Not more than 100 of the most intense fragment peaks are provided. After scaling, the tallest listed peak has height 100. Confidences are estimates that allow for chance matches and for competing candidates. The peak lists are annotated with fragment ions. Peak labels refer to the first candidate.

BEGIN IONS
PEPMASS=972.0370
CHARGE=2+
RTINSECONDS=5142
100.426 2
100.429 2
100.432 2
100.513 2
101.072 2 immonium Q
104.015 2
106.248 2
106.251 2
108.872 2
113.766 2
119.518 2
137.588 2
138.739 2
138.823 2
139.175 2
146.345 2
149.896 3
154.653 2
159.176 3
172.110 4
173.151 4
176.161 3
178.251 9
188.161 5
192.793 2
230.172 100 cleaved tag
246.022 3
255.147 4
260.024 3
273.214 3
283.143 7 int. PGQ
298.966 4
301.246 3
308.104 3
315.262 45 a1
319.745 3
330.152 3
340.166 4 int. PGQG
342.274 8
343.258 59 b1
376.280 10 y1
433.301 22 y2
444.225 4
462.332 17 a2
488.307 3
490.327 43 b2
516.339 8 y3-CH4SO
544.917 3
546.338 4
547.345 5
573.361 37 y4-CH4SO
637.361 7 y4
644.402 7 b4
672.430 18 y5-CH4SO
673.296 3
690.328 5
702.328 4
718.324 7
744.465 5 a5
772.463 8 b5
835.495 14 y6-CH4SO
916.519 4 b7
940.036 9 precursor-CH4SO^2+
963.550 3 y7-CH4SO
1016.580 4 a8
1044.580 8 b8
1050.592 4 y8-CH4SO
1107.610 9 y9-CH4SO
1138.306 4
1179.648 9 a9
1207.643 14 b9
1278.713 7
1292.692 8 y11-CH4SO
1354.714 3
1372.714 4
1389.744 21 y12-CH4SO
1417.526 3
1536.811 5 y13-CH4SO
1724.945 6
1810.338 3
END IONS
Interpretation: (+229.16)-IFPGQGSQYVGM(+15.99)GK(+229.16), confident, 99%
PTMs: a TMT 6/10/11-plex tag on the N-terminus, oxidation on M12 and a TMT 6/10/11-plex tag on K14 | Elemental formula: C82[13C]8H141N19[15N]2O24S | Monoisotopic mass: 1942.0388 Da | Precursor mass error: +10.6 ppm | Bond coverage: 10 of 13 | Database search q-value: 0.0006 | Protein: Malonyl CoA-acyl carrier protein transacylase (Dhaf_3818, B8FRS4) | Protein's organism: Desulfitobacterium hafniense | Stretches of unproven order: P3-G4, G6-S7, G11-M12

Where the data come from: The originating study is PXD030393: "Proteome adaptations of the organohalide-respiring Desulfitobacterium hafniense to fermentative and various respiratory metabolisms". Sample organism: Desulfitobacterium hafniense DCB-2. The sample: strain: DCB-2; material: cells; extract: OFF-Gel peptide fraction; fraction: 12. Proteins were subjected to digestion with trypsin. Precursors were fragmented using HCD; instrument: Orbitrap Fusion Lumos.